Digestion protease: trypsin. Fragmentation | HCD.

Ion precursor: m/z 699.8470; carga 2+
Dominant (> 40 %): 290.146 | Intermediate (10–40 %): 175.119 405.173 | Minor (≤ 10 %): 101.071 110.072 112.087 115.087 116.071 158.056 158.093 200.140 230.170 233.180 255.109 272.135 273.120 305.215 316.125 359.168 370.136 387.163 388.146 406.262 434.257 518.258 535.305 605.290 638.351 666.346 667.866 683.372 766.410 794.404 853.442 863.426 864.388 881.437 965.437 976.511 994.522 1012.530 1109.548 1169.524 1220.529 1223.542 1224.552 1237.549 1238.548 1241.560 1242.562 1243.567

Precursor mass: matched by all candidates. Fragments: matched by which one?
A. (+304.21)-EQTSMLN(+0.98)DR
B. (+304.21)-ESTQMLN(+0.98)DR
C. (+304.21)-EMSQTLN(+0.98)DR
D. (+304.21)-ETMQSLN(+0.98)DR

Choose D, (+304.21)-ETMQSLN(+0.98)DR.

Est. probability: 0.99
Annotation:
290.146 y2
175.119 y1
405.173 y3
1109.548 b7
434.257 b1
535.305 b2
794.404 b4
273.120 y2-NH3
881.437 b5
666.346 b3
388.146 y3-NH3
965.437 y8
158.093 y1-NH3
387.163 y3-H2O
863.426 b5-H2O
112.087 imm(R-NH3)
406.262 a1
305.215 cleaved tag
766.410 a4
994.522 b6
638.351 a3
605.290 y5
518.258 y4
272.135 y2-H2O
853.442 a5
976.511 b6-H2O
864.388 y7
101.071 imm(Q)